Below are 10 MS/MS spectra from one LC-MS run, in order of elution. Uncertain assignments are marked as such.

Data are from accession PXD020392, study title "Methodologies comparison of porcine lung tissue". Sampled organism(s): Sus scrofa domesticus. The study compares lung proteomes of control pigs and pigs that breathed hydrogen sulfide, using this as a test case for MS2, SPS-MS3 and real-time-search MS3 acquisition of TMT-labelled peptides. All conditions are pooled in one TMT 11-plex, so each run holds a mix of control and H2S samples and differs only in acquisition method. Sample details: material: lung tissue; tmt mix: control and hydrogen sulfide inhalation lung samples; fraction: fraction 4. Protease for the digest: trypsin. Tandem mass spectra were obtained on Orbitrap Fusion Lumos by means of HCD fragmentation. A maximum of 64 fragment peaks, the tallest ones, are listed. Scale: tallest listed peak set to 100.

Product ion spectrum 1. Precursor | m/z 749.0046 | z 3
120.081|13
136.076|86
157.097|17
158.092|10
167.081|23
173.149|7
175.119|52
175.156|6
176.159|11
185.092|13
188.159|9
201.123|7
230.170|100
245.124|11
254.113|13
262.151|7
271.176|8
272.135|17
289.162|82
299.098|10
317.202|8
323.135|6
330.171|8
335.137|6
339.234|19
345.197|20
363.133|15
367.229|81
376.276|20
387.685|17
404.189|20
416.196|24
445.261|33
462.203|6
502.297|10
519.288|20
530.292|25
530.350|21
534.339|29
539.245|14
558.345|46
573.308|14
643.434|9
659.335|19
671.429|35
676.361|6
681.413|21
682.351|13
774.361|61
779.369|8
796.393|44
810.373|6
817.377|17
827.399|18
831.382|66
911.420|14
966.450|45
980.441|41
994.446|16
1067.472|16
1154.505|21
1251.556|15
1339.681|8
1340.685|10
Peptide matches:
#1 (tmt)-HYEDGYPSSS(-h2o)DNYGSLSR (fair)
#2 (tmt)-HYEDGYPSS(-h2o)SDNYGSLSR (speculative)
Too few site-determining ions to place the modification firmly.
Fragment annotation for the leading candidate:
136.08 imm. Y
157.10 internal PS-CO
158.09 y1-NH3+
167.08 internal PS-H2O
175.12 y1+
185.09 internal PS
201.12 internal SL
230.17 cleaved tag
245.12 y2-NH3+
262.15 y2+
299.10 internal S(-h2o)DN
330.17 b3++
335.14 internal NYG
339.23 a1+
367.23 b1+
387.69 b4++
416.20 b5++
502.30 a2+
519.29 y5+
530.29 b2+
659.34 b3+
682.35 y6+
774.36 b4+
779.37 y7-NH3+
796.39 y7+
831.38 b5+
911.42 y8+
966.45 a6+
980.44 y9+
994.45 b6+
1067.47 y10+
1154.51 y11+
1251.56 y12+

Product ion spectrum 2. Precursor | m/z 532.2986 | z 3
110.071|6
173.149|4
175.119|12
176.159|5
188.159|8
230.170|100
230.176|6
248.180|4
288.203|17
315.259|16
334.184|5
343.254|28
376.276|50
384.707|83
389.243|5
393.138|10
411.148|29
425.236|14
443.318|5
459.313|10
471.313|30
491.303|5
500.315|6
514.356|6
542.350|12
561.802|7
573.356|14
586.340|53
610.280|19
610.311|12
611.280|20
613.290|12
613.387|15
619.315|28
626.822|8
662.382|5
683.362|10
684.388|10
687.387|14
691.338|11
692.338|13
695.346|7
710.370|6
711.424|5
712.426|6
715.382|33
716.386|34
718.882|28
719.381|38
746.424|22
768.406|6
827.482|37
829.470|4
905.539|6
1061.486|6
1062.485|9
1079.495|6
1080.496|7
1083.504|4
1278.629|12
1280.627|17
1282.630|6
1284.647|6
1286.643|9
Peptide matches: unknown

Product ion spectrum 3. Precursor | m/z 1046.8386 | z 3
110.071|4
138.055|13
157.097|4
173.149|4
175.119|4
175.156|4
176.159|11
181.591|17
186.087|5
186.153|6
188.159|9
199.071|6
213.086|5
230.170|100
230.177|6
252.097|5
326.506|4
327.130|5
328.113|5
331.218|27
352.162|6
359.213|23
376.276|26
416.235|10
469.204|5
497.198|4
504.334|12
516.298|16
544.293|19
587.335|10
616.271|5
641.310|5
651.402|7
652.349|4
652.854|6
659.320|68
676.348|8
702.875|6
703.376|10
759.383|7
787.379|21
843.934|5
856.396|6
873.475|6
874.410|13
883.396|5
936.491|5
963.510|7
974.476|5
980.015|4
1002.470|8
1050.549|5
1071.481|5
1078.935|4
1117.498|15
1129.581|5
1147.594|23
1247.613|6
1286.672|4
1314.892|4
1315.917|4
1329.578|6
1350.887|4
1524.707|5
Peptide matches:
#1 (tmt)-EGQDQSQDM(ox)ELVETRPSGDGT(-h2o)FQK(tmt) (tentative)
#2 (tmt)-EGQDQSQDM(ox)ELVETRPSGD(-h2o)GTFQK(tmt) (speculative)
#3 (tmt)-EGQDQSQDM(ox)ELVETRPS(-h2o)GDGTFQK(tmt) (speculative)
Too few site-determining ions to place the modification firmly.
Fragment annotation for the leading candidate:
186.09 internal GQ
230.17 cleaved tag
331.22 a1+
359.21 b1+
376.28 y1+
416.24 b2+
497.20 internal PSGDGT(-h2o)
504.33 y2+
516.30 a3+
544.29 b3+
641.31 b4-H2O+
651.40 y3+
652.35 y10++
652.85 y10++ M+1
659.32 b4+
702.88 y11++
703.38 y11++ M+1
759.38 a5+
787.38 b5+
856.40 b6-H2O+
873.48 y14++
874.41 b6+
963.51 y7+
974.48 a7+
1002.47 b7+
1050.55 y8+
1117.50 b8+
1129.58 y9-H2O+
1147.59 y9+
1286.67 y10-NH3+
1329.58 b10-CH4SO+

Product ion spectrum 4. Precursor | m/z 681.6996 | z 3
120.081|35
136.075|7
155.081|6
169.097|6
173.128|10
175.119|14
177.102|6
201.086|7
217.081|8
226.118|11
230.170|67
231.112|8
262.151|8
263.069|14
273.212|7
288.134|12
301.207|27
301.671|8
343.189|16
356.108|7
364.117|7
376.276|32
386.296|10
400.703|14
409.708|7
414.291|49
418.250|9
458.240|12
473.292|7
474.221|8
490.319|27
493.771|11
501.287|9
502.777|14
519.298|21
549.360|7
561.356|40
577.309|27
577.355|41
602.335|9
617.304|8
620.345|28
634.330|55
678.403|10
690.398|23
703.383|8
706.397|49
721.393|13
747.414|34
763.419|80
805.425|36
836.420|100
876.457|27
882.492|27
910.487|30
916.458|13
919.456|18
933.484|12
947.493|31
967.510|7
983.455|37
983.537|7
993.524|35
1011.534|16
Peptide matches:
#1 (tmt)-AIYEGFTVQN(deam)EANK(tmt) (firm)
Modified residues: a TMT 6/10/11-plex tag on the N-terminus, deamidation on N10 and a TMT 6/10/11-plex tag on K14 | Theoretical neutral mass: 2042.0726 Da | Backbone bonds with an ion: 13 of 13 | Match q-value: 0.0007
Fragment annotation:
120.08 imm. F
136.08 imm. Y
201.09 internal EA
230.17 cleaved tag
273.21 a1+
301.21 b1+
376.28 y1+
386.30 a2+
414.29 b2+
458.24 y6-H2O++
473.29 y2-NH3+
490.32 y2+
549.36 a3+
561.36 y3+
577.36 b3+
678.40 a4+
690.40 y4+
706.40 b4+
763.42 b5+
805.43 y5+
882.49 a6+
910.49 b6+
916.46 y6-NH3+
933.48 y6+
983.54 a7+
993.52 b7-H2O+
1011.53 b7+

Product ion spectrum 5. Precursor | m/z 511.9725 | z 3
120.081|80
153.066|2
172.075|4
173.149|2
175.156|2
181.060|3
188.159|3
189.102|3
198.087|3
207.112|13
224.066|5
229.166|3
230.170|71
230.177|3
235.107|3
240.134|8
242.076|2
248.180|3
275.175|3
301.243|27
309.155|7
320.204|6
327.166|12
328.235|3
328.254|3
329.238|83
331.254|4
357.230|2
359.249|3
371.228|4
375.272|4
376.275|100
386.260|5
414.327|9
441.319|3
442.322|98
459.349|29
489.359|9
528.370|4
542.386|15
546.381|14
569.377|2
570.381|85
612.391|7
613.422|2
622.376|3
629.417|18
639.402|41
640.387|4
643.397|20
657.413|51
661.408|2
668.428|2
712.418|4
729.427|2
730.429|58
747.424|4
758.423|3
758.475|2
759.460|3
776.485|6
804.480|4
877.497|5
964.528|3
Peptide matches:
#1 (tmt)-VLQSFS(-h2o)DGLK(tmt) (tentative)
#2 (tmt)-VLQSFSD(-h2o)GLK(tmt) (speculative)
Too few site-determining ions to place the modification firmly.
Fragment annotation for the leading candidate:
120.08 imm. F
207.11 internal SF-CO
224.07 internal S(-h2o)DG-H2O
230.17 cleaved tag
235.11 internal SF
242.08 internal S(-h2o)DG
301.24 a1+
329.24 b1+
359.25 y1-NH3+
376.28 y1+
414.33 a2+
442.32 b2+
489.36 y2+
528.37 y3-H2O+
542.39 a3+
546.38 y3+
570.38 b3+
629.42 a4+
639.40 b4-H2O+
640.39 b4-NH3+
643.40 y4-H2O+
657.41 b4+
661.41 y4+
712.42 y5-H2O+
730.43 y5+
776.49 a5+
804.48 b5+
877.50 y6+
964.53 y7+

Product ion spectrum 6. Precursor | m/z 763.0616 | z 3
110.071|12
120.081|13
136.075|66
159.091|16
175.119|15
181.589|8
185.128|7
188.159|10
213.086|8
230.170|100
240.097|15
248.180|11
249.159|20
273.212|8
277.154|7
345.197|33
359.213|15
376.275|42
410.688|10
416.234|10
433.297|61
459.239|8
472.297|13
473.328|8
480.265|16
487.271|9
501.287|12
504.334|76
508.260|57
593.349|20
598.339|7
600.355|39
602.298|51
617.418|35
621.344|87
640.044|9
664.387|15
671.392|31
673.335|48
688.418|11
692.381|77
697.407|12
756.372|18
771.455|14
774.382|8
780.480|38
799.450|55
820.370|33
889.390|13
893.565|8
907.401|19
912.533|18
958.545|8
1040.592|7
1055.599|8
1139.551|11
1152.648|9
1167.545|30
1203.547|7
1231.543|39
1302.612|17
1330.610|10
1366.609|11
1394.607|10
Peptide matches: unassigned

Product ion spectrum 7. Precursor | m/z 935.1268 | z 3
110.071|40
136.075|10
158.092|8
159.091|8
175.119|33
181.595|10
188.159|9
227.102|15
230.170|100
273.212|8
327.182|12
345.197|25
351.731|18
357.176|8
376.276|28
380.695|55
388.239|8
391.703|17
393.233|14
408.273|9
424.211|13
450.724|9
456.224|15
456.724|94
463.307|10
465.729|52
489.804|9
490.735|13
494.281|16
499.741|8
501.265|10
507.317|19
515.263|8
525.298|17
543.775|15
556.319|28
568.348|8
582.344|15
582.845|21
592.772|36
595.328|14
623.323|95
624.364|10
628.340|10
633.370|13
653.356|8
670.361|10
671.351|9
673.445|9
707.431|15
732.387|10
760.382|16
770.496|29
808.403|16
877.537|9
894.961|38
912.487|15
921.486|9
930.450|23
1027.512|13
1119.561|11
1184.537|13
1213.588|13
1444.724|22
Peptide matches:
#1 (tmt)-YTEHST(-h2o)VGLAQQWDQLDQLGM(ox)R (speculative)
Fragment annotation:
110.07 imm. H
136.08 imm. Y
158.09 y1-NH3+
159.09 imm. W
175.12 y1+
230.17 cleaved tag
357.18 internal DQL
380.70 b4++
393.23 b1+
424.21 b5++
456.72 b6-H2O++
465.73 b6++
494.28 b2+
515.26 b7++
543.78 b8++
556.32 y5-CH4SO+
595.33 a3+
623.32 b3+
671.35 y6-CH4SO+
732.39 a4+
760.38 b4+
912.49 y8-CH4SO+
930.45 b6+
1027.51 y9-CH4SO+
1213.59 y10-CH4SO+

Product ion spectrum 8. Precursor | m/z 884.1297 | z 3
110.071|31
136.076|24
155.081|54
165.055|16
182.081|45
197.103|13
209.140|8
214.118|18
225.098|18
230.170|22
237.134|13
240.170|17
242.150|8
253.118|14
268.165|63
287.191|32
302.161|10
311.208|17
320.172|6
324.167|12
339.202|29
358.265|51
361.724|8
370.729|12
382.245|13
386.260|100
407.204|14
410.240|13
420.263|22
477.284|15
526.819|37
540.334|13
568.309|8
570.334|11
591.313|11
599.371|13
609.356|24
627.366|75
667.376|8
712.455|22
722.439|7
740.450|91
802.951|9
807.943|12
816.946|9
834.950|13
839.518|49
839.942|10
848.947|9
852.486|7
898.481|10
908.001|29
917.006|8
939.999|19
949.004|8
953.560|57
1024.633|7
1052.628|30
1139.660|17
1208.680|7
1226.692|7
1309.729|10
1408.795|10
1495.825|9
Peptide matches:
#1 (tmt)-GVPGSIVNVSSM(ox)VSHVTYPGLAAY (firm)
Modified residues: a TMT 6/10/11-plex tag on the N-terminus and oxidation on M12 | Theoretical neutral mass: 2649.3675 Da | Backbone bonds with an ion: 16 of 23 | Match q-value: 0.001
Fragment annotation:
110.07 imm. H
136.08 imm. Y
155.08 internal PG
182.08 y1+
197.10 internal SH-CO
209.14 internal HV-CO
214.12 internal VN
225.10 internal SH
230.17 cleaved tag
237.13 internal HV
242.15 internal GLA
253.12 y2+
268.17 internal PGL
287.19 b1+
324.17 internal VSH
339.20 internal PGLA
358.27 a2+
386.26 b2+
410.24 internal PGLAA
540.33 b4+
568.31 internal PGSIVN
591.31 y6+
599.37 a5+
609.36 b5-H2O+
627.37 b5+
712.46 a6+
722.44 b6-H2O+
740.45 b6+
839.52 b7+
839.94 b15-H2O++
848.95 b15++
898.48 b16++
940.00 b17-H2O++
949.00 b17++
953.56 b8+
1024.63 a9+
1052.63 b9+
1139.66 b10+
1208.68 b11-H2O+
1226.69 b11+
1309.73 b12-CH4SO+
1408.80 b13-CH4SO+
1495.83 b14-CH4SO+

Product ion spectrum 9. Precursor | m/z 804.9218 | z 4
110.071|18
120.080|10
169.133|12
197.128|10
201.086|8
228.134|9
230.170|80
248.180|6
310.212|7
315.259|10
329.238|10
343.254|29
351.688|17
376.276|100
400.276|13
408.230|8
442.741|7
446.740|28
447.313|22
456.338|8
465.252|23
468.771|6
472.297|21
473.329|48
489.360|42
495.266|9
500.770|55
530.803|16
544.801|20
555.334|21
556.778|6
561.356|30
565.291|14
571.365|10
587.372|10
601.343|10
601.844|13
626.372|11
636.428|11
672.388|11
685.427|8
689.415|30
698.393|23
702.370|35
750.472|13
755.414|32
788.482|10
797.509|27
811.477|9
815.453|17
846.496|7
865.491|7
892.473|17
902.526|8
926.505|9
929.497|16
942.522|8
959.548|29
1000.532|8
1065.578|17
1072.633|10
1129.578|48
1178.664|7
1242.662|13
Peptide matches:
#1 (tmt)-IEPELDGSSPVTSHDSSTN(deam)GLINFIK(tmt) (good)
Modified residues: a TMT 6/10/11-plex tag on the N-terminus, deamidation on N19 and a TMT 6/10/11-plex tag on K26 | Theoretical neutral mass: 3215.6603 Da | Backbone bonds with an ion: 9 of 25
Fragment annotation:
110.07 imm. H
120.08 imm. F
230.17 cleaved tag
315.26 a1+
343.25 b1+
376.28 y1+
472.30 b2+
489.36 y2+
636.43 y3+
698.39 b4+
750.47 y4+
811.48 b5+
926.51 b6+

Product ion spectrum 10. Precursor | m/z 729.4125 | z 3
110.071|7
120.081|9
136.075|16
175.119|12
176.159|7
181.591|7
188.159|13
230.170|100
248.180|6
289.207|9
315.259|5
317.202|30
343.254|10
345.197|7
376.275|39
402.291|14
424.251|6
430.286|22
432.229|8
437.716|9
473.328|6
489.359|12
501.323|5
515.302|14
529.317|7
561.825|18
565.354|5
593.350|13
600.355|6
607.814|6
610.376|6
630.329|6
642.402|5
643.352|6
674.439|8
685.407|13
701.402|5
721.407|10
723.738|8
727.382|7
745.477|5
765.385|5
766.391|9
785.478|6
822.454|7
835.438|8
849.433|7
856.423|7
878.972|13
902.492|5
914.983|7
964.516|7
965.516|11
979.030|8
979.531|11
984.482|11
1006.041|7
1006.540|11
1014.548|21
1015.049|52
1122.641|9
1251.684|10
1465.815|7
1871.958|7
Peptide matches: unidentified